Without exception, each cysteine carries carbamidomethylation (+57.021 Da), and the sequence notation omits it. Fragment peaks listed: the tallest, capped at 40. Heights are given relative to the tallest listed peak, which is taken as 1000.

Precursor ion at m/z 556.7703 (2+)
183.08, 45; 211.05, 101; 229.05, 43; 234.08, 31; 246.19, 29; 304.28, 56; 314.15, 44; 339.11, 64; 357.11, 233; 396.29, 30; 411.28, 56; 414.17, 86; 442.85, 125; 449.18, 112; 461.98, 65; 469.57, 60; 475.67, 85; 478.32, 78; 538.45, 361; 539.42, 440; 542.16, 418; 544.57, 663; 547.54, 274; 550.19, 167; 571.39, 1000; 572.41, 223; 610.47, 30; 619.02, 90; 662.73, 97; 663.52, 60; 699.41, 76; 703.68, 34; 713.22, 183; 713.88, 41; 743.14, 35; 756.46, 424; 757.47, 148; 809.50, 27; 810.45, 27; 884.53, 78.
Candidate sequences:
- [Acetyl]-DAQGQPGLER (confidence 80%)
Fragment ions:
- 571.39: y5
- 756.46: y7
- 542.16: b5
- 357.11: b3
- 572.41: y5+i
- 757.47: y7+i
- 442.85: y8^2
- 211.05: b2-18
- 414.17: b4
- 478.32: y9^2
- 884.53: y8
- 699.41: y6
- 339.11: b3-18
- 304.28: y2
- 229.05: b2
- 396.29: b4-18
- 809.50: b8

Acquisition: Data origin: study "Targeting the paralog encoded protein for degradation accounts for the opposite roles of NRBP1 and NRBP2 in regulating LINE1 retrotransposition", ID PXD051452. The material is from Homo sapiens. Conditions of this sample: strain: MCF-7; material: cells; extract: immunoprecipitate, in-gel trypsin digest. enzyme=trypsin. Low-resolution MS/MS; allow 0.5 m/z on fragment masses.